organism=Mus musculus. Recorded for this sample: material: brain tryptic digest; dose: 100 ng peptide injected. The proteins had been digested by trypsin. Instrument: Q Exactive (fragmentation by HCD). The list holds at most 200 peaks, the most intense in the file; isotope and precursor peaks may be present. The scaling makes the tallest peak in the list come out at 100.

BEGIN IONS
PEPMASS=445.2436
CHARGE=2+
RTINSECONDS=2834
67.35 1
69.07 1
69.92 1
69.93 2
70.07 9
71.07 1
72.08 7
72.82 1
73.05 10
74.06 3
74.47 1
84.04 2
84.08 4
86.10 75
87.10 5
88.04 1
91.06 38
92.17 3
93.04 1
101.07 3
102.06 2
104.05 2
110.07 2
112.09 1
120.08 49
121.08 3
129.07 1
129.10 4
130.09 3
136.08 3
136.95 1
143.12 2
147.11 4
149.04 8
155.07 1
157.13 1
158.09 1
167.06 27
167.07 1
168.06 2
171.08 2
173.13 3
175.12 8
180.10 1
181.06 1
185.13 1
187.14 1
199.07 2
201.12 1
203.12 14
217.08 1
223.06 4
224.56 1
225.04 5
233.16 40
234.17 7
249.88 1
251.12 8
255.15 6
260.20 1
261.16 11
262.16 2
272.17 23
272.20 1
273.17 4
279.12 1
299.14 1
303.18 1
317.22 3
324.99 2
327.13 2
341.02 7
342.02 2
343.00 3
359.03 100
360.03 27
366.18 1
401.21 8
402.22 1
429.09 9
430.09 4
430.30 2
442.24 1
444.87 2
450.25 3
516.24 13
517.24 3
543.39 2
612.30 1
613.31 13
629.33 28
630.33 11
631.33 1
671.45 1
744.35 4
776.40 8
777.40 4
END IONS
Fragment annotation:
175.12 y1 +R
272.17 y2 +P
401.21 y3 +E
516.24 y4 +D
629.33 y5 +I
776.40 y6 +F
261.16 b2 +LF
158.09 y1-NH3
255.15 y2-NH3
612.30 y5-NH3
233.16 a2
70.07 immonium P
84.04 immonium E-H2O
86.10 immonium L/I
88.04 immonium D
102.06 immonium E
112.09 immonium R-NH3
120.08 immonium F
71.07 immonium P 13C
87.10 immonium L/I 13C
121.08 immonium F 13C
234.17 a2 13C
262.16 b2 13C
273.17 y2 13C
402.22 y3 13C
517.24 y4 13C
630.33 y5 13C
631.33 y5 13C2
777.40 y6 13C
Potential peptides:
1. LFIDEPR | very strong
Mods: none | Formula: C41H64N10O12 | Calculated monoisotopic mass: 888.4705 Da | Precursor error: +2.4 ppm | Share of listed intensity explained: 47% | Bonds covered: 6 of 6 | From protein: Alanine--tRNA ligase, cytoplasmic (Aars1, Q8BGQ7) | Residues: 591-597 | Stretches of unproven order: none